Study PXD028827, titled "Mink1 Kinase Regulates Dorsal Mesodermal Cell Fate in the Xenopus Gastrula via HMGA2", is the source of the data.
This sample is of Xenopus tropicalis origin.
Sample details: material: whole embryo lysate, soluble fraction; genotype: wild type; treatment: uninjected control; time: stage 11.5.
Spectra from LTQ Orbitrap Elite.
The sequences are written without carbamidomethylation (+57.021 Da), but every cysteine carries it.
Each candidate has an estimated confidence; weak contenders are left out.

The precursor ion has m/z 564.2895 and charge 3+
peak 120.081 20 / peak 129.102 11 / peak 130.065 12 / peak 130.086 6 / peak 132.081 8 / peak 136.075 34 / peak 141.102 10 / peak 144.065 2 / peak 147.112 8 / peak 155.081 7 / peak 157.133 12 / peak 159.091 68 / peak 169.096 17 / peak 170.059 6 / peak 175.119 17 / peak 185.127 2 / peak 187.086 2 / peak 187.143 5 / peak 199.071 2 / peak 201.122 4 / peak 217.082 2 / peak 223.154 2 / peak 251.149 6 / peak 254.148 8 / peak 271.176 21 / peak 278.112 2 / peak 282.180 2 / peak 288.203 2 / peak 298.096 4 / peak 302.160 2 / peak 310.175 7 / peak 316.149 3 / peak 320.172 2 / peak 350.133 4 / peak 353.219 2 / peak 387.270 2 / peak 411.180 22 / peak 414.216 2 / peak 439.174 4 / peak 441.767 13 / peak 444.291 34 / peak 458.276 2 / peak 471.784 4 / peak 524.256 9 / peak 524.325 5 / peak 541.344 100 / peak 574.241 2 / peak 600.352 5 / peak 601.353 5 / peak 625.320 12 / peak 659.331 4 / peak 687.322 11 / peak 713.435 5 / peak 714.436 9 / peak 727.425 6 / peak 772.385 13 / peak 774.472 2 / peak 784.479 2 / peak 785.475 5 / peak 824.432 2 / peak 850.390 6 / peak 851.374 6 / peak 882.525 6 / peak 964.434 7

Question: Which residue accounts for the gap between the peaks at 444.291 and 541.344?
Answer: Difference 97.053, in line with proline (P) (residue mass 97.053).

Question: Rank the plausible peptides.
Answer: LCHLYYNWPGVIR (high, 99%)

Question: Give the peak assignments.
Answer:
mz,ion
136.075,imm. Y
155.081,internal PG
159.091,imm. W
175.119,y_1
223.154,internal HL-28
251.149,internal HL
254.148,internal PGV
271.176,y_5^2
278.112,internal YN
288.203,y_2
298.096,internal CH
387.270,y_3
411.180,b_3
414.216,internal HLY
444.291,y_4
541.344,y_5
574.241,internal CHLY
659.331,a_5
687.322,b_5
727.425,y_6
824.432,y_7-17
850.390,b_6
964.434,b_7

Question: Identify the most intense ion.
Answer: The peak at m/z 541.344 is y_5: the last 5 residues (PGVIR), charge 1+.

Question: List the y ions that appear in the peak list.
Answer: y1, y2, y3, y4, y5 and y6.

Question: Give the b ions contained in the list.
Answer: b3, b5, b6 and b7.